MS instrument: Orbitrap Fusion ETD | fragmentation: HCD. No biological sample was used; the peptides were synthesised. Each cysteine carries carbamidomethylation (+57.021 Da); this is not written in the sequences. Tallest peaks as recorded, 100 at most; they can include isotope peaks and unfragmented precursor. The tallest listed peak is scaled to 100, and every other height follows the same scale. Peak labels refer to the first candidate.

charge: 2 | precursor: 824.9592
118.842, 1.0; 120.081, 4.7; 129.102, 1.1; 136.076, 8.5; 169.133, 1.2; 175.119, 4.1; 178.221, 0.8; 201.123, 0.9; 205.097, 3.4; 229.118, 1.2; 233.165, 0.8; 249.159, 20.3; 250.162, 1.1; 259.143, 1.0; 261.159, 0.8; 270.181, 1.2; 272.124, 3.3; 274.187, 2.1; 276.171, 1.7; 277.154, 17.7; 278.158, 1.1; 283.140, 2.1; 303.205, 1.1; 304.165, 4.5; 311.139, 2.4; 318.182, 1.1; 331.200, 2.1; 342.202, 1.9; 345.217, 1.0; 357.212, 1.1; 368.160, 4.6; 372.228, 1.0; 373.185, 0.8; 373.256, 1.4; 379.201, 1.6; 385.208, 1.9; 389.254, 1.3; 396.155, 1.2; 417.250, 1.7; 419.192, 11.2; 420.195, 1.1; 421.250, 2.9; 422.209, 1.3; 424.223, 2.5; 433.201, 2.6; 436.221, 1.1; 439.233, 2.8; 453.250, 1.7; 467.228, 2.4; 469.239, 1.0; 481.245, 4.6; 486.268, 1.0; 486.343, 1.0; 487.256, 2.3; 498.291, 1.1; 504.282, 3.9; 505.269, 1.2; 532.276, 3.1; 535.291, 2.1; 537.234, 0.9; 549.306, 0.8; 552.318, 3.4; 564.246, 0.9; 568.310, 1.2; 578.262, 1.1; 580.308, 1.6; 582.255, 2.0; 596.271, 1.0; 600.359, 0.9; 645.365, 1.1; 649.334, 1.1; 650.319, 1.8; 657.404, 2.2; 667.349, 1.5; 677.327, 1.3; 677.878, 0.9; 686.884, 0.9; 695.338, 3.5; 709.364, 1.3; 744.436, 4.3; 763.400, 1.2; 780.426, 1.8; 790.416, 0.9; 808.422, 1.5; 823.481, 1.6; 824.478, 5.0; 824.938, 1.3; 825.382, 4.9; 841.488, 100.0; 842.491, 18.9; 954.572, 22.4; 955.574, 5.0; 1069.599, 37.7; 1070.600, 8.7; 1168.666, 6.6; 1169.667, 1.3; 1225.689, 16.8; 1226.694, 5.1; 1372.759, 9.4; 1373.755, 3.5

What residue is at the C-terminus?
Arginine (R)

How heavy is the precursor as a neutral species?
Using (m/z − 1.00728) × 2, the mass is 1647.904 Da.

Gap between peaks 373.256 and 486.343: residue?
The two peaks differ by 113.087; this matches leucine or isoleucine (L/I), residue mass 113.084.

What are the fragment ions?
y8 at 841.488, y10 at 1069.599, y9 at 954.572, a2 at 249.159, y8 isotope at 842.491, b2 at 277.154, y12 at 1225.689, internal FGVD at 419.192, y13 at 1372.759, y10 isotope at 1070.600, Imm-Y at 136.076, y11 at 1168.666, y12 isotope at 1226.694, y9 isotope at 955.574, Imm-F at 120.081, b4 at 481.245, internal YFG at 368.160, internal FGV at 304.165, y7 at 744.436, y1 at 175.119, y13 isotope at 1373.755, b6 at 695.338, a5 at 552.318, internal FG at 205.097, internal GVD at 272.124, y8(2+) at 421.250, b3 at 424.223, internal YFGV at 467.228, internal YF at 311.139, y6 at 657.404, internal YF-CO at 283.140, y2 at 274.187, internal GVDL at 385.208, a7 at 780.426, a4 at 453.250, b5 at 580.308, b7 at 808.422, a6 at 667.349, y3 at 373.256, y11 isotope at 1169.667, b6-H2O at 677.327, internal DL at 229.118, internal PSGNLV at 568.310, a2 isotope at 250.162, b2 isotope at 278.158, internal FGVD isotope at 420.195, internal PSGNL at 469.239, b2-H2O at 259.143, y4 at 486.343, y13-H2O(2+) at 677.878, y13(2+) at 686.884, b7-H2O at 790.416, internal DL-CO at 201.123

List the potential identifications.
LYFGVDLPSGNLVVR
ID confidence: 0.99

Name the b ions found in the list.
b2, b3, b4, b5, b6 and b7.